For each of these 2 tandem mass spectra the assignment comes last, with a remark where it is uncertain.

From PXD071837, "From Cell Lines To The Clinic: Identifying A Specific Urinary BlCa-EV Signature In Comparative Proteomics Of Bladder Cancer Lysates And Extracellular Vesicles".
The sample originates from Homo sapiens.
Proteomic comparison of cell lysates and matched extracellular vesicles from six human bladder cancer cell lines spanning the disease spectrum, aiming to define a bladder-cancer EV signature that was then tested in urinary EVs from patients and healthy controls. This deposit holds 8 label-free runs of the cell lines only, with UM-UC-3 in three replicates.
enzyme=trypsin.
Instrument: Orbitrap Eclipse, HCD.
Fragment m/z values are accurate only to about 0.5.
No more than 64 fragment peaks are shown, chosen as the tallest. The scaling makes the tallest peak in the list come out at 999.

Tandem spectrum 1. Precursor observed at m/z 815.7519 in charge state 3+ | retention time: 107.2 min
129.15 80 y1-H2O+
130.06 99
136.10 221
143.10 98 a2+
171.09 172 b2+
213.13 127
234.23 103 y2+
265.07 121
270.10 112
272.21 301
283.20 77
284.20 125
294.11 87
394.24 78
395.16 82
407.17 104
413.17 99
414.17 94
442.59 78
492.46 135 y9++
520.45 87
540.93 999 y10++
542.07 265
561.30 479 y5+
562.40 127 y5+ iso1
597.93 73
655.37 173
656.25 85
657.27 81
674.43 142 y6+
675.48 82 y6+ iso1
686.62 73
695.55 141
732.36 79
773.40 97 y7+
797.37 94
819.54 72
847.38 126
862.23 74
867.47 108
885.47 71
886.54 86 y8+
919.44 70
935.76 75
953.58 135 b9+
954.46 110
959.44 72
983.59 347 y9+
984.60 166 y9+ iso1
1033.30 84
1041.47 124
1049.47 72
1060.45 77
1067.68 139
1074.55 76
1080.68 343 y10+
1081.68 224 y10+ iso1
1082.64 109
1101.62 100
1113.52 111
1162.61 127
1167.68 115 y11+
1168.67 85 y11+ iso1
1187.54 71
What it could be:
1. GLQPGEEELPDISPPIVIPDDSK	confident
Bonds covered: 10 of 22

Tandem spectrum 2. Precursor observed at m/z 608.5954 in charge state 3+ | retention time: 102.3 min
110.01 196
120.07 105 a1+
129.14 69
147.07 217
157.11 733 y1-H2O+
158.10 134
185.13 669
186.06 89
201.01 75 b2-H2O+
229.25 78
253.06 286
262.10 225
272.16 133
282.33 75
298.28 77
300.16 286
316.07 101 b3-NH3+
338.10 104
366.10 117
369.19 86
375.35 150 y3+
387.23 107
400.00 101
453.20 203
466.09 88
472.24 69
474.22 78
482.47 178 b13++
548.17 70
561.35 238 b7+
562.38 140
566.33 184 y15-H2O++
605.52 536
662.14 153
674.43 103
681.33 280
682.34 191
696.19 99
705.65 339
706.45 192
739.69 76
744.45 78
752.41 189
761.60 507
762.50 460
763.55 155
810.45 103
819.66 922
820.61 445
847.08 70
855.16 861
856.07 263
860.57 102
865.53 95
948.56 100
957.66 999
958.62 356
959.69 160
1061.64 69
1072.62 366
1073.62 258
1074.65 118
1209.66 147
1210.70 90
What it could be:
1. M(+15.99)ANGGGGGGGSSGGGGGGGGSSLR	possible